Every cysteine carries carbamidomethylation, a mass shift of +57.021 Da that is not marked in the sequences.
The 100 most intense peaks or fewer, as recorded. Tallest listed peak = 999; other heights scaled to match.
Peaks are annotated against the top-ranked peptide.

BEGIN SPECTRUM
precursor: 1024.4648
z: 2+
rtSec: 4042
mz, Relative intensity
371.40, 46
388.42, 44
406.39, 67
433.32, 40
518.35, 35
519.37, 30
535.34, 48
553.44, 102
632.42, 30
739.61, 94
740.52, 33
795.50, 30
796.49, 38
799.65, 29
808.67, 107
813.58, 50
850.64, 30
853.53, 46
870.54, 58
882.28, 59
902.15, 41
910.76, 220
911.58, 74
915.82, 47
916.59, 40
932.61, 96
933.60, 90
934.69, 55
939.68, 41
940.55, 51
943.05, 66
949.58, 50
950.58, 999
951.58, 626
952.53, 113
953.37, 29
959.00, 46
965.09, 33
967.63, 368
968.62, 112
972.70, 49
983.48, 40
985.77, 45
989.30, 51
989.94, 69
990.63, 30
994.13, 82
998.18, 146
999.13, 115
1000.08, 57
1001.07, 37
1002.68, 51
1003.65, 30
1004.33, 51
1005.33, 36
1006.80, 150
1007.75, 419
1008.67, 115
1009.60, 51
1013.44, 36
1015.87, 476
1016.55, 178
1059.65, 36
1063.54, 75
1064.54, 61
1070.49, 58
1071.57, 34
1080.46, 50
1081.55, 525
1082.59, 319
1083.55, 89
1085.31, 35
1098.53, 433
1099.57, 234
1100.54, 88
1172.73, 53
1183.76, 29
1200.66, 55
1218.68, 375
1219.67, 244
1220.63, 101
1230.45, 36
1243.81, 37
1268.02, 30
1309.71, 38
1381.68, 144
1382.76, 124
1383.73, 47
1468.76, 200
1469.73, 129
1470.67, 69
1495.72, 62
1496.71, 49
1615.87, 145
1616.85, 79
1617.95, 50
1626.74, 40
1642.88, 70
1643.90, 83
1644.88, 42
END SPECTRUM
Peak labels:
ion	m/z
y4	406.39
y5	553.44
y6	739.61
y7	853.53
y8	950.58
y9	1081.55
y10	1218.68
y11	1381.68
y12	1468.76
y13	1615.87
y13^2	808.67
y15^2	910.76
b4	433.32
b9	1098.53
b11	1309.71
b12	1495.72
b13	1642.88
y5-H2O	535.34
y8-H2O	932.61
y9-H2O	1063.54
y10-H2O	1200.66
b8-H2O	949.58
b9-H2O	1080.46
y16^2 or b8	967.63
prec-H2O^2	1015.87
y6 13C	740.52
y8 13C	951.58
y9 13C	1082.59
b9 13C	1099.57
y10 13C	1219.67
y11 13C	1382.76
y12 13C	1469.73
b12 13C	1496.71
y13 13C	1616.85
b13 13C	1643.90
Best match: NNGFFSYHMPNWFGTTK (confidence 0.99)
Mods: none
Chemical formula: C96H126N24O25S
Calculated monoisotopic mass: 2046.9047 Da
Precursor error: +5.1 ppm
Matched intensity: 62%
Bonds covered: 11 of 16
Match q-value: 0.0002
Source protein: Cochlin (Coch, Q62507)
Residues: 327-343
Observed mass: 2046.915 Da

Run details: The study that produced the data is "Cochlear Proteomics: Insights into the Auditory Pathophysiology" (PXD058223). Biological source: Mus musculus. The digest was prepared with trypsin. For these measurements the instrument was LTQ Orbitrap Velos and fragmentation was done by CID. The fragment scans are low resolution (about ±0.5 m/z).